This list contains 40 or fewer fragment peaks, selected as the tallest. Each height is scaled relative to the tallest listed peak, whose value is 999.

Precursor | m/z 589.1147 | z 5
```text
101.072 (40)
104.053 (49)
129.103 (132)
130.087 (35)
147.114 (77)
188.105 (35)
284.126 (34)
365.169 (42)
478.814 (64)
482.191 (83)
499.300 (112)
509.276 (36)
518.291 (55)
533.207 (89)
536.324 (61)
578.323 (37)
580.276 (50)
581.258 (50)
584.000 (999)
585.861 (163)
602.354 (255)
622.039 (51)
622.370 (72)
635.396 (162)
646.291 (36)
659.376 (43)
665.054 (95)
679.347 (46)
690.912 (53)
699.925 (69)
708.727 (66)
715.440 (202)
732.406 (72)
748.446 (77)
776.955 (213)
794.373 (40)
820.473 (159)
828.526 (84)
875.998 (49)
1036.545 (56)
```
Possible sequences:
- M[Oxidation]QEQITAMELQNLREAIAAHTLSAKK (90%)
Molecular formula: C124H213N37O41S2; Monoisotopic mass: 2940.5161 Da; Precursor error: +7.1 ppm; Share of listed intensity explained: 21%; Cleavages seen: 8 of 25; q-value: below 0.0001; From protein: Ferritin-related protein (DEACI_2869, A0A8S0XC94); Residues: 1-26; Species: Acididesulfobacillus acetoxydans; Residues the ladder does not order: M1-Q4, Q11-K25
Assigned peaks: 101.072 is imm Q, 104.053 is imm M, 129.103 is y1-H2O, 130.087 is y1-NH3, 147.114 is y1, 533.207 is b4, 622.039 is y17(3+), 622.370 is y17(3+)+i, 646.291 is b5, 665.054 is y18(3+), 708.727 is y19(3+), 732.406 is y20(3+), 875.998 is y16(2+)

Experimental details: Taxonomy: Acididesulfobacillus acetoxydans. Experimental condition: strain: DSM 29876; material: cells; medium: anoxic basal medium with glycerol and yeast extract; time: mid-exponential phase; treatment: sulfate as electron acceptor (20 mM sulfate). Proteolysis: trypsin. Tandem mass spectra were obtained on Orbitrap Exploris 480 by means of HCD fragmentation.